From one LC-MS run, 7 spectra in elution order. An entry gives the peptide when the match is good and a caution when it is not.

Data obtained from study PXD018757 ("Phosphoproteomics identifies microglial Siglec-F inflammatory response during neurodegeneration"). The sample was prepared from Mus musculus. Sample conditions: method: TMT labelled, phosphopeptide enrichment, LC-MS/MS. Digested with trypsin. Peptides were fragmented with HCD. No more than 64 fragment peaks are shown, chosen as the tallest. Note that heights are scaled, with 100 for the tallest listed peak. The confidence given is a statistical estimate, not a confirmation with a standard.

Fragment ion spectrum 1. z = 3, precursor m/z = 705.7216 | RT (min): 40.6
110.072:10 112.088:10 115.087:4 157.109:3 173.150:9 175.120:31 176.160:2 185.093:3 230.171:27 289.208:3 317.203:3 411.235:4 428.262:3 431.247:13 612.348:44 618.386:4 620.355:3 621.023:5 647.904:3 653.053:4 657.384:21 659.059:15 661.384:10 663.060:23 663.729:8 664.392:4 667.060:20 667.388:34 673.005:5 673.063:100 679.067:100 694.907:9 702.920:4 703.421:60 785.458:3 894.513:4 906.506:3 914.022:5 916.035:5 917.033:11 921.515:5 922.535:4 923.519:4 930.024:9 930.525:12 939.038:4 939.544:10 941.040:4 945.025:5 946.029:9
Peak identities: 175.120 y1 | 428.262 y4 | 612.348 y6 | 317.203 b1 | 431.247 b3 | 618.386 b8++ | 157.109 y1-H2O | 411.235 y4-NH3 | 703.421 b10-H3PO4++ | 289.208 a1 | 673.063 precursor-H3PO4+++ | 112.088 immonium R-NH3 | 230.171 tag ion
Proposed peptide: [TMT6plex]-SGGPPPK[TMT6plex]RST[Phospho]PSGPVR
Probability correct: 85%
Alternative assignments: -
Matched intensity: 44%

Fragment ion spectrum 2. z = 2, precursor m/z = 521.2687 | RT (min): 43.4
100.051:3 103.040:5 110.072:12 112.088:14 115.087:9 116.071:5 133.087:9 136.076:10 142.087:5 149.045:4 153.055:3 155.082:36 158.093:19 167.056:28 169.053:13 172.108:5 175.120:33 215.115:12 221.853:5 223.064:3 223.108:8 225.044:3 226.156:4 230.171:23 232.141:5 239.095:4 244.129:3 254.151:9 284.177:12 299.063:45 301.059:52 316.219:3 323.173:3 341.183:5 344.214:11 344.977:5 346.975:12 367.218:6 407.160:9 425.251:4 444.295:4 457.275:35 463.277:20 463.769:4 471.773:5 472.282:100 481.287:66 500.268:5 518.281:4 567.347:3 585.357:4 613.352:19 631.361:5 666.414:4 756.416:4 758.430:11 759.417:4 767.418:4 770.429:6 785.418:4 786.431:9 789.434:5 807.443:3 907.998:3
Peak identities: 175.120 y1 | 232.141 y2 | 444.295 y4 | 344.214 b1 | 158.093 y1-NH3 | 215.115 y2-NH3 | 500.268 b3-H3PO4 | 613.352 b4-H3PO4 | 316.219 a1 | 472.282 precursor-H3PO4++ | 112.088 immonium R-NH3 | 230.171 tag ion
Proposed peptide: [TMT6plex]-NSS[Phospho]LVGR
Probability correct: 60%
Alternative assignments: [TMT6plex]-NS[Phospho]SLVGR (prob. 40%)
Positional isomers that this scan does not fully resolve.

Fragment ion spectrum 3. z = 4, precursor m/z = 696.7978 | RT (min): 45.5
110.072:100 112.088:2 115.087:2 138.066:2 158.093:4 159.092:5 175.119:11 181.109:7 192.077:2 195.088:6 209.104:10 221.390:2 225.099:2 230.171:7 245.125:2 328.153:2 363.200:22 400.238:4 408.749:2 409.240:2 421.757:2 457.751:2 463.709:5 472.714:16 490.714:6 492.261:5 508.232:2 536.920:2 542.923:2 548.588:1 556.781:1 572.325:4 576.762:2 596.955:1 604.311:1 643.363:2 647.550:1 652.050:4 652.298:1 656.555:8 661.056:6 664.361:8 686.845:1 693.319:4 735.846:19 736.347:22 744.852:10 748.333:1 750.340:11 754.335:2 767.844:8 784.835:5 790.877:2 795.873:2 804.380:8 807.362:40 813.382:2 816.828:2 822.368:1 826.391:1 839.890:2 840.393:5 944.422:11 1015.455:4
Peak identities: 175.119 y1 | 363.200 y3 | 693.319 y7 | 750.340 y8 | 807.362 y9 | 944.422 y10 | 472.714 y10++ | 1015.455 y11 | 508.232 y11++ | 576.762 y12++ | 816.828 b12++ | 158.093 y1-NH3 | 245.125 y2-NH3 | 463.709 b6-NH3++ | 767.844 b12-H3PO4++ | 181.109 int. HA-CO | 195.088 int. HG | 209.104 int. HA | 110.072 immonium H | 112.088 immonium R-NH3 | 159.092 immonium W | 230.171 tag ion
Proposed peptide: [TMT6plex]-M[Oxidation]S[Phospho]TAARDSEGWDHAHGGGTGDTSR
Probability correct: 40%
Alternative assignments: [TMT6plex]-M[Oxidation]STAARDS[Phospho]EGWDHAHGGGTGDTSR (prob. 25%); [TMT6plex]-M[Oxidation]ST[Phospho]AARDSEGWDHAHGGGTGDTSR (prob. 20%)
Positional isomers that this scan does not fully resolve.

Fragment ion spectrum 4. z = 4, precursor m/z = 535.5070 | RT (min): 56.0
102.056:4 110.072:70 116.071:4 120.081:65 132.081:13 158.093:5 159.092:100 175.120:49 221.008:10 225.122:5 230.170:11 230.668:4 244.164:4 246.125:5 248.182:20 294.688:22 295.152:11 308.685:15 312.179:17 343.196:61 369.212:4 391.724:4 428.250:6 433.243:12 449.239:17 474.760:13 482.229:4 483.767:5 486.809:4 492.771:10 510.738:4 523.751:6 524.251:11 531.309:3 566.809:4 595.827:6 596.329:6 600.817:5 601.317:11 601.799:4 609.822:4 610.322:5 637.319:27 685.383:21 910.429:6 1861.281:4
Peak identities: 175.120 y1 | 312.179 y2 | 449.239 y3 | 225.122 y3++ | 637.319 y5 | 910.429 y7 | 244.164 b2++ | 308.685 b3++ | 158.093 y1-NH3 | 295.152 y2-NH3 | 685.383 b4-H3PO4 | 343.196 b4-H3PO4++ | 391.724 b5-H3PO4++ | 482.229 b6-H2O++ | 492.771 b7-H3PO4++ | 609.822 b9-H3PO4++ | 102.056 immonium E | 110.072 immonium H | 120.081 immonium F | 159.092 immonium W | 230.170 tag ion | 610.322 b9-H3PO4++ isotope
Proposed peptide: [TMT6plex]-RTES[Phospho]PTTFSWTSHHR
Probability correct: 99%
Alternative assignments: -
Matched intensity: 73%; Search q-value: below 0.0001

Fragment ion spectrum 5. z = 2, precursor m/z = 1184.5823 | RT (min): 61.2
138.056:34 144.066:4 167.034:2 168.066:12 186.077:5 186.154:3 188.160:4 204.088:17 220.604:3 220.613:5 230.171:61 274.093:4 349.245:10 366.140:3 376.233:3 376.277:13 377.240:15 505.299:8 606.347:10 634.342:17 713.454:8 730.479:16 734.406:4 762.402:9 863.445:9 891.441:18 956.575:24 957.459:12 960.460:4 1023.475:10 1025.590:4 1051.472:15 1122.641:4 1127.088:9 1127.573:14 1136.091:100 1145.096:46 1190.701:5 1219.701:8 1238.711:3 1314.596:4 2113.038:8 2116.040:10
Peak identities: 376.277 y1 | 730.479 y4 | 956.575 y6 | 377.240 b1 | 505.299 b2 | 634.342 b3 | 762.402 b4 | 891.441 b5 | 1051.472 b6 | 713.454 y4-NH3 | 1025.590 y7-H3PO4 | 1122.641 y8-H3PO4 | 1219.701 y9-H3PO4 | 1314.596 b9-H3PO4 | 349.245 a1 | 606.347 a3 | 734.406 a4 | 863.445 a5 | 1023.475 a6 | 230.171 tag ion
Proposed peptide: [TMT6plex]-FQEQEC[Carbamidomethyl]PPS[Phospho]PEPTRK[TMT6plex]
Probability correct: 99%
Alternative assignments: -
Matched intensity: 46%; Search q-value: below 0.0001

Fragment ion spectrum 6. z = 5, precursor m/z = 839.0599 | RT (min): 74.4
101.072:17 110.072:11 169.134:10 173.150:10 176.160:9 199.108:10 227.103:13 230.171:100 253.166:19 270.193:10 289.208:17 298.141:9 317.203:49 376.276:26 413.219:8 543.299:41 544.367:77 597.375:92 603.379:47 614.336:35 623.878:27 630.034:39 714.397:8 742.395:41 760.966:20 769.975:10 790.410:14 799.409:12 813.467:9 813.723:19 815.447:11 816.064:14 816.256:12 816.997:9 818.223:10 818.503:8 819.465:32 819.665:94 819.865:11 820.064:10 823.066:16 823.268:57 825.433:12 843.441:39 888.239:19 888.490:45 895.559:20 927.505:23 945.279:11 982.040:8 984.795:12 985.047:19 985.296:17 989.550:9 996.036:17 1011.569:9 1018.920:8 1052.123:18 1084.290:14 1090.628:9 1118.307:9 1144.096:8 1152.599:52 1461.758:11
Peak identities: 376.276 y1 | 544.367 y3 | 630.034 y12+++ | 317.203 b1 | 543.299 b3 | 614.336 b4 | 742.395 b5 | 843.441 b6 | 927.505 b13++ | 996.036 b14++ | 1152.599 b17++ | 760.966 y10-H3PO4++ | 895.559 y12-H3PO4++ | 1052.123 y15-H3PO4++ | 825.433 b6-H2O | 1144.096 b17-NH3++ | 289.208 a1 | 714.397 a5 | 815.447 a6 | 819.465 precursor-H3PO4^5 | 298.141 int. PEA | 101.072 immonium Q | 110.072 immonium H | 230.171 tag ion | 819.665 precursor-H3PO4^5 isotope | 819.865 precursor-H3PO4^5 2nd isotope | 820.064 precursor-H3PO4^5 3rd isotope
Proposed peptide: [TMT6plex]-SPEAQTPVQEEAK[TMT6plex]HPTDIRPPEQVK[TMT6plex]S[Phospho]PAK[TMT6plex]
Probability correct: 90%
Alternative assignments: -
Matched intensity: 57%

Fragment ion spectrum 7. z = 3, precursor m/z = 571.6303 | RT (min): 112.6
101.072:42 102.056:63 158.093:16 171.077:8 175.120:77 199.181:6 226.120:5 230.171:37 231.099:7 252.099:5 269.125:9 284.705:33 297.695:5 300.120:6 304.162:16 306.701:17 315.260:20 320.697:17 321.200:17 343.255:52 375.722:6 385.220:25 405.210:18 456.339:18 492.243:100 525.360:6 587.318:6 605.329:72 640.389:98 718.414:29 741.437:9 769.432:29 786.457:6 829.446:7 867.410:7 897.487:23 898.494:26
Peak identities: 175.120 y1 | 304.162 y2 | 405.210 y3 | 492.243 y4 | 605.329 y5 | 718.414 y6 | 343.255 b1 | 456.339 b2 | 867.410 b5 | 158.093 y1-NH3 | 587.318 y5-H2O | 829.446 y7-NH3 | 525.360 b3-H3PO4 | 640.389 b4-H3PO4 | 769.432 b5-H3PO4 | 897.487 b6-H3PO4 | 315.260 a1 | 231.099 int. TE | 101.072 immonium Q | 102.056 immonium E | 230.171 tag ion | 898.494 b6-H3PO4 isotope
Proposed peptide: [TMT6plex]-ILS[Phospho]DEQLLSTER
Probability correct: 99%
Alternative assignments: -
Matched intensity: 81%; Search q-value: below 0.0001